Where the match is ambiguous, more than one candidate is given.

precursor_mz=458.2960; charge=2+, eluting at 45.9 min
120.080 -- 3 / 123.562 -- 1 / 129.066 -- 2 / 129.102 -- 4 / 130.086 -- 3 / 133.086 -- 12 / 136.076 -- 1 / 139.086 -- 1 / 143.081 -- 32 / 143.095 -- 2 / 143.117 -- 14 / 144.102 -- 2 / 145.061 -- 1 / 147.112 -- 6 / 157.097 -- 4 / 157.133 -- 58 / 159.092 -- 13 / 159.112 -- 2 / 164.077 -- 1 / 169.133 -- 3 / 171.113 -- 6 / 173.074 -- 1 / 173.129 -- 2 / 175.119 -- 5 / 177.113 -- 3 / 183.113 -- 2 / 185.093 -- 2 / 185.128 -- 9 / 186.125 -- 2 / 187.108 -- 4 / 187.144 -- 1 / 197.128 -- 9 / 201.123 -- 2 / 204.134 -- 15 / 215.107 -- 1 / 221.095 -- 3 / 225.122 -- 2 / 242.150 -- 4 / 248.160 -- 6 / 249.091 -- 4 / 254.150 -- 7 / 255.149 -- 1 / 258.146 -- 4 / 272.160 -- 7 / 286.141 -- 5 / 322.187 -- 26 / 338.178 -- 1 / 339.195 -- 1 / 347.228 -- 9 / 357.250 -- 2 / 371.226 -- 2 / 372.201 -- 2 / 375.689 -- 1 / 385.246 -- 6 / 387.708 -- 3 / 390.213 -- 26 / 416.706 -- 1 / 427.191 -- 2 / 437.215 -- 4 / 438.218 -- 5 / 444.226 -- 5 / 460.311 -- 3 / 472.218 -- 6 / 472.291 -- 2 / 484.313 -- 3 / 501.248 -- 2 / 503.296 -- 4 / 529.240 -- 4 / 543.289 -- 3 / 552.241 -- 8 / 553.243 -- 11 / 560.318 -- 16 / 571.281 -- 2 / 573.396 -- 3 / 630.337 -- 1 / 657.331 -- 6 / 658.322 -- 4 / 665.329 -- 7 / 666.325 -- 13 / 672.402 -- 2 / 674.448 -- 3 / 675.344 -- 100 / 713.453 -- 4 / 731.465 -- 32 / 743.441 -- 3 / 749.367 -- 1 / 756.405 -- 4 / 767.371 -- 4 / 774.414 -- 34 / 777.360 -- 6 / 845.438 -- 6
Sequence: AIGTLIVTK
How sure: 0.99
Modifications: none; Elemental formula: C42H78N10O12; Calculated mass: 914.5801 Da; Intensity explained: 25%; Cleavages seen: 7 of 8; Protein: Protein-glutamine gamma-glutamyltransferase K (TGM1, P22735); Species: Homo sapiens; Residues the ladder does not order: A1-I2
Identified fragments: 129.102 [y1-18]; 130.086 [y1-17]; 147.112 [y1]; 157.133 [a2]; 185.128 [b2]; 242.150 [b3]; 248.160 [y2]; 254.150 [int(IGT-18)]; 272.160 [int(IGT)]; 347.228 [y3]; 385.246 [int(IGTL)]; 460.311 [y4]; 573.396 [y5]; 674.448 [y6]; 713.453 [y7-18]; 731.465 [y7]

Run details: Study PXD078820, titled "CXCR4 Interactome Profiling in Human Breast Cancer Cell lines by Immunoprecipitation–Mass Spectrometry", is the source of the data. Sample from Homo sapiens. Sample details: material: breast cancer cells; treatment: IgG control immunoprecipitation. The peptides come from proteins digested with trypsin. Peptides were fragmented with HCD and the spectra were recorded on Q Exactive HF.